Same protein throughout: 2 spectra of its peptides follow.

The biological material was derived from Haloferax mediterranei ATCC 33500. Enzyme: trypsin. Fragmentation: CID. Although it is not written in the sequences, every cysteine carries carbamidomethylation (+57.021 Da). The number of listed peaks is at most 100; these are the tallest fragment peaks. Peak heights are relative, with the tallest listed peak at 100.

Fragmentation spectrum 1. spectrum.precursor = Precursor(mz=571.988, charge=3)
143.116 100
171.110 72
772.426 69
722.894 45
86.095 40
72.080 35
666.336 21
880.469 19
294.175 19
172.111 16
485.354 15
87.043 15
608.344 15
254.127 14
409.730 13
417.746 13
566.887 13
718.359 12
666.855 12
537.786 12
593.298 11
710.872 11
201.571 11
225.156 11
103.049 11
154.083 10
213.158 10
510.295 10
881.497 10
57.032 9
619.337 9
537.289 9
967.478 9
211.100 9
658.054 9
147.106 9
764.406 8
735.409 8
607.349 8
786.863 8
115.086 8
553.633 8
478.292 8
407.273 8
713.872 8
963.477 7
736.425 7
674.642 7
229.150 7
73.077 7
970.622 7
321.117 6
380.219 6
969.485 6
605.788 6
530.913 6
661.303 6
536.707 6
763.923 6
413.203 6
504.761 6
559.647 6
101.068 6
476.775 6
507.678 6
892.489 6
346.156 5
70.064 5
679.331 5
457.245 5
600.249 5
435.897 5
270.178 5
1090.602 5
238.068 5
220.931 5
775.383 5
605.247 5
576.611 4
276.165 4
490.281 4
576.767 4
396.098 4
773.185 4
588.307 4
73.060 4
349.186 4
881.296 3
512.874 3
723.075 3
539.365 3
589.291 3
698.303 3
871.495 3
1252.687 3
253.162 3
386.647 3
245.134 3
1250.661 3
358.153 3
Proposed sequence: GLVIRPDEVQEALFK
Certainty: good
Assignments: 70.064 P immonium | 72.080 V immonium | 86.095 L/I immonium | 143.116 a2+ | 171.110 b2+ | 270.178 b3+ | 407.273 y3+ | 417.746 y7++ | 490.281 b9++ | 539.365 b5+ | 588.307 y10++ | 607.349 y5+ | 698.303 internal PDEVQE | 722.894 y12++ | 735.409 y6+ | 763.923 y13-NH3++ | 772.426 y13++ | 1090.602 b10-NH3+

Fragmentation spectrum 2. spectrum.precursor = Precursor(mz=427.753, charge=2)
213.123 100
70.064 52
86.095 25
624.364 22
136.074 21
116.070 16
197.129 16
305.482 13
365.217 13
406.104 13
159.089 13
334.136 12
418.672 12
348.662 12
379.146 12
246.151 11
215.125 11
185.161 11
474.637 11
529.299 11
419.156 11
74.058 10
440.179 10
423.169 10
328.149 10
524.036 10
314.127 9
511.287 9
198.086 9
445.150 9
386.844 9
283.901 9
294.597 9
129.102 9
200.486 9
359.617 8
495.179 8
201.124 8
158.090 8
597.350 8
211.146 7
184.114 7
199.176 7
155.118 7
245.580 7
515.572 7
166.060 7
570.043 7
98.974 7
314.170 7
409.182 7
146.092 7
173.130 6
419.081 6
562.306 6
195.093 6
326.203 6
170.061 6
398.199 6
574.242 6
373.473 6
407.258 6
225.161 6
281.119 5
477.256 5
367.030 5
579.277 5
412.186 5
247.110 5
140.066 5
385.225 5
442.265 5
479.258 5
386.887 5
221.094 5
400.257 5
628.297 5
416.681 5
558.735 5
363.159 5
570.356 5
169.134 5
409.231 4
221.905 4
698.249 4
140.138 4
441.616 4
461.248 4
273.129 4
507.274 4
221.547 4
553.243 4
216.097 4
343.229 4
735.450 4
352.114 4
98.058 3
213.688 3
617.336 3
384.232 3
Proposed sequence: TVGTGILPP
Certainty: firm
Assignments: 70.064 P immonium | 86.095 L/I immonium | 116.070 y1+ | 173.130 a2+ | 198.086 internal GTG-H2O | 201.124 b2+ | 213.123 y2+ | 216.097 internal GTG | 326.203 y3+ | 398.199 b5-H2O+ | 511.287 b6-H2O+ | 529.299 b6+ | 597.350 y6+ | 624.364 b7-H2O+ | 735.450 y8-H2O+

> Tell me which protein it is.
NADH dehydrogenase, subunit CD (Ubiquinone) (nuoCD, I3R386).

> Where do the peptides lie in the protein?
GLVIRPDEVQEALFK (43-57), TVGTGILPP (385-393).

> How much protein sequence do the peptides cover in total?
The peptides cover 24 of the 557 residues, i.e. 4%.